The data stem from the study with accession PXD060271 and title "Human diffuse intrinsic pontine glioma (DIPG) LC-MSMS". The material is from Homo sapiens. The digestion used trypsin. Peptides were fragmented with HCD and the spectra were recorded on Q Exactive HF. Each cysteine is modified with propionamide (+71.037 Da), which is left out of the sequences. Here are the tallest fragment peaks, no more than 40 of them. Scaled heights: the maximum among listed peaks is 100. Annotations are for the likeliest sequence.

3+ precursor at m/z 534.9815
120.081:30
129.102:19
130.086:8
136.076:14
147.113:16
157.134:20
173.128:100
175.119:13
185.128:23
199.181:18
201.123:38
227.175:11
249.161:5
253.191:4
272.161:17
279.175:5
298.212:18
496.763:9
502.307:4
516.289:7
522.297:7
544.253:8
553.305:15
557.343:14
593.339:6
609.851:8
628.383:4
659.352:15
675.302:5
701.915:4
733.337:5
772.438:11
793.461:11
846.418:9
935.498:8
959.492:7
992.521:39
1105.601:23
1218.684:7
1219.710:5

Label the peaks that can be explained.
147.113  y(1) +K
522.297  y(4) +DFL
659.352  y(5) +H
772.438  y(6) +L
935.498  y(7) +Y
992.521  y(8) +G
496.763  y(8) 2+
1105.601  y(9) +L
553.305  y(9) 2+
1218.684  y(10) +L
609.851  y(10) 2+
701.915  y(12) 2+ +AL
201.123  b(2) +SL
272.161  b(3) +A
129.102  y(1)-H2O
130.086  y(1)-NH3
173.128  a(2)
157.134  int. LA-CO
185.128  int. LA
199.181  int. LL-CO
227.175  int. LL
298.212  int. LAL
120.081  imm(F)
136.076  imm(Y)

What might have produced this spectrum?
1) SLALLLGYLHDFLK: 99%